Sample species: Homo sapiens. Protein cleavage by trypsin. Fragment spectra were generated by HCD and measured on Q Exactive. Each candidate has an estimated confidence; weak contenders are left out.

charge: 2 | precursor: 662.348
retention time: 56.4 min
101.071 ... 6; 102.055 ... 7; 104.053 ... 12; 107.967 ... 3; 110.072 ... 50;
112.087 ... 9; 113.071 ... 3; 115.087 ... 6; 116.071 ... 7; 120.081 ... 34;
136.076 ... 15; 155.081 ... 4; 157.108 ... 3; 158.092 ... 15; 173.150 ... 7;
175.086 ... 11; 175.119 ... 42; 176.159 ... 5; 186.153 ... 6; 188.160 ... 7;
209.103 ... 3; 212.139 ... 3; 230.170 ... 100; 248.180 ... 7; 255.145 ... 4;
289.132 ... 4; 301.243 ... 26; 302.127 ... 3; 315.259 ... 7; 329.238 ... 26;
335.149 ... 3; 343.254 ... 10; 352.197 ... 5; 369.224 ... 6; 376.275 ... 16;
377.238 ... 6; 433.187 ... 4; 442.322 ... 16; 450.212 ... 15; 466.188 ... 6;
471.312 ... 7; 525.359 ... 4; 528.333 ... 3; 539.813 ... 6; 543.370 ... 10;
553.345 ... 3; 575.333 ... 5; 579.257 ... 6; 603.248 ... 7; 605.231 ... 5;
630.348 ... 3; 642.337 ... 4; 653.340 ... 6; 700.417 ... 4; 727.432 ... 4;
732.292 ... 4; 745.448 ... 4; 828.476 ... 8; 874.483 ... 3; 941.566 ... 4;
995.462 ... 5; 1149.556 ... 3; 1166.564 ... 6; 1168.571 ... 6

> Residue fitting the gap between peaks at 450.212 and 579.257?
Spacing 129.045 -> glutamate (E), residue mass 129.043.

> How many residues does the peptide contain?
It contains 9 residues.

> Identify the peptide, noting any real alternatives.
#1 (tmt)-VLTW(ox)ESGMR [90%]

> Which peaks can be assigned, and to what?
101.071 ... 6 unassigned; 102.055 ... 7 immonium E; 104.053 ... 12 immonium M; 107.967 ... 3 unassigned; 110.072 ... 50 unassigned;
112.087 ... 9 immonium R-NH3; 113.071 ... 3 unassigned; 115.087 ... 6 unassigned; 116.071 ... 7 unassigned; 120.081 ... 34 unassigned;
136.076 ... 15 unassigned; 155.081 ... 4 unassigned; 157.108 ... 3 y1-H2O; 158.092 ... 15 y1-NH3; 173.150 ... 7 unassigned;
175.086 ... 11 unassigned; 175.119 ... 42 y1; 176.159 ... 5 unassigned; 186.153 ... 6 unassigned; 188.160 ... 7 unassigned;
209.103 ... 3 unassigned; 212.139 ... 3 unassigned; 230.170 ... 100 whole tag; 248.180 ... 7 unassigned; 255.145 ... 4 unassigned;
289.132 ... 4 y2-NH3; 301.243 ... 26 a1; 302.127 ... 3 unassigned; 315.259 ... 7 unassigned; 329.238 ... 26 b1;
335.149 ... 3 unassigned; 343.254 ... 10 unassigned; 352.197 ... 5 unassigned; 369.224 ... 6 unassigned; 376.275 ... 16 unassigned;
377.238 ... 6 unassigned; 433.187 ... 4 y4-NH3; 442.322 ... 16 b2; 450.212 ... 15 y4; 466.188 ... 6 unassigned;
471.312 ... 7 unassigned; 525.359 ... 4 b3-H2O; 528.333 ... 3 unassigned; 539.813 ... 6 unassigned; 543.370 ... 10 b3;
553.345 ... 3 unassigned; 575.333 ... 5 unassigned; 579.257 ... 6 y5; 603.248 ... 7 unassigned; 605.231 ... 5 unassigned;
630.348 ... 3 unassigned; 642.337 ... 4 unassigned; 653.340 ... 6 parent-H2O++; 700.417 ... 4 unassigned; 727.432 ... 4 b4-H2O;
732.292 ... 4 unassigned; 745.448 ... 4 b4; 828.476 ... 8 unassigned; 874.483 ... 3 b5; 941.566 ... 4 unassigned;
995.462 ... 5 y8; 1149.556 ... 3 unassigned; 1166.564 ... 6 unassigned; 1168.571 ... 6 unassigned

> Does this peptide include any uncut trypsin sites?
No.

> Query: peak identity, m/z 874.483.
You are looking at b5 at m/z 874.483, which corresponds to the first 5 residues (VLTWE), charge 1+.

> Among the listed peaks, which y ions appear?
y1, y4, y5 and y8.

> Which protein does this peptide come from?
Collagen alpha-1(XII) chain (COL12A1, Q99715), residues 2414 to 2422.